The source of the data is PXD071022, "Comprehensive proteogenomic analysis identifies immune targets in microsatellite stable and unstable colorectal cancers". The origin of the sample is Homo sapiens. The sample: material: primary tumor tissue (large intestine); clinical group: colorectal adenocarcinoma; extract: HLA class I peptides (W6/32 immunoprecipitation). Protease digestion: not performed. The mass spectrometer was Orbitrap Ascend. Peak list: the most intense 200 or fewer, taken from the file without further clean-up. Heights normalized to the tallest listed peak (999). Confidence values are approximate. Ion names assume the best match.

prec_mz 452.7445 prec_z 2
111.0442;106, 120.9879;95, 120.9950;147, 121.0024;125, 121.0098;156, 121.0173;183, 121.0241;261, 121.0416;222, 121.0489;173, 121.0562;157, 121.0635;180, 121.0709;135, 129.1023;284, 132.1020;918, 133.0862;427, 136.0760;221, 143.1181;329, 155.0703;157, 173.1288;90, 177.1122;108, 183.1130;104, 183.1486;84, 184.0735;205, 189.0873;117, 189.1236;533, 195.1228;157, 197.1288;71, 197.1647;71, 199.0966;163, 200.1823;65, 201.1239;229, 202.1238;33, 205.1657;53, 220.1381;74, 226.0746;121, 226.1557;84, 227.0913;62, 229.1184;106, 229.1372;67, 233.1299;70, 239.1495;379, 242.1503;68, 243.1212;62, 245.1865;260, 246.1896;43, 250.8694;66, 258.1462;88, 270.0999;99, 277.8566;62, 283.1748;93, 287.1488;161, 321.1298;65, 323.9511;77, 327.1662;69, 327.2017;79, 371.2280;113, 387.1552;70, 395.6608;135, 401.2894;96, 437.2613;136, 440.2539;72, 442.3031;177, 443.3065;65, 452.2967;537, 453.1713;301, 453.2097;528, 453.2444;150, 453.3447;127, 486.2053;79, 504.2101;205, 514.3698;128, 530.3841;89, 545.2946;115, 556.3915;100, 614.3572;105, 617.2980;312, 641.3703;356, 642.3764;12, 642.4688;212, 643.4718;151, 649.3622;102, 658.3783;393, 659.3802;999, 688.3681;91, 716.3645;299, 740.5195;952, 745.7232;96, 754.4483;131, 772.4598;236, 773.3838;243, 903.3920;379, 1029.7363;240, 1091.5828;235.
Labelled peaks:
* 132.10 = y1
* 189.12 = y2
* 258.15 = b2
* 504.21 = b4
* 617.30 = b5
* 716.36 = b6
* 773.38 = b7
* 486.21 = b4-H2O
* 688.37 = a6
Best candidate: KEMDLVGL, probable or IAGM(ox)DLVGL, outside chance
Elemental formula: C39H69N9O13S; Theoretical neutral mass: 903.4736 Da; Precursor error: +1.0 ppm; Matched intensity: 16%; Backbone bonds with an ion: 5 of 7; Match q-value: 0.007; Precursor neutral mass: 903.474 Da; Residues whose order the peaks leave open: K1-E2, M3-D4